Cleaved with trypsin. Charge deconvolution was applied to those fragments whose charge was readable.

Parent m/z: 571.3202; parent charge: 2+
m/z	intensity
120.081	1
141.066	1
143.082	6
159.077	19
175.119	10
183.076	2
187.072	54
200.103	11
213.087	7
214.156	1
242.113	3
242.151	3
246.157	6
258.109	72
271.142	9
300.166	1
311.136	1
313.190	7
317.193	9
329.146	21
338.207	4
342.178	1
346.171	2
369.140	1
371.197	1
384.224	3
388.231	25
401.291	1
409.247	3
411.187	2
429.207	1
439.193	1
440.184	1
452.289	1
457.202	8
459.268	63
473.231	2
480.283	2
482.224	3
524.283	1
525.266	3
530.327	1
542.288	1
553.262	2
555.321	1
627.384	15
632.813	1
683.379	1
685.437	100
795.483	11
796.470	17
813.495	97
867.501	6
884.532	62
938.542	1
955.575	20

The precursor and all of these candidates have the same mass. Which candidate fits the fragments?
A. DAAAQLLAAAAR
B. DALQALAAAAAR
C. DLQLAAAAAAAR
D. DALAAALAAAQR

Option A.

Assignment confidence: very high
Fragment matches:
143.082: int(AA)
159.077: a2
175.119: y1
187.072: b2
200.103: int(AQ)
214.156: int(QL-CO)
242.151: int(QL)
246.157: y2
258.109: b3
271.142: int(AAQ)
300.166: y3-NH3
311.136: b4-H2O
317.193: y3
329.146: b4
342.178: int(AAAQ)
384.224: int(AAQL)
388.231: y4
429.207: a5
439.193: b5-H2O
457.202: b5
459.268: y5
553.262: b6-NH3
555.321: y6-NH3
683.379: b7
685.437: y7
796.470: y8-NH3
813.495: y8
867.501: y9-NH3
884.532: y9
938.542: y10-NH3
955.575: y10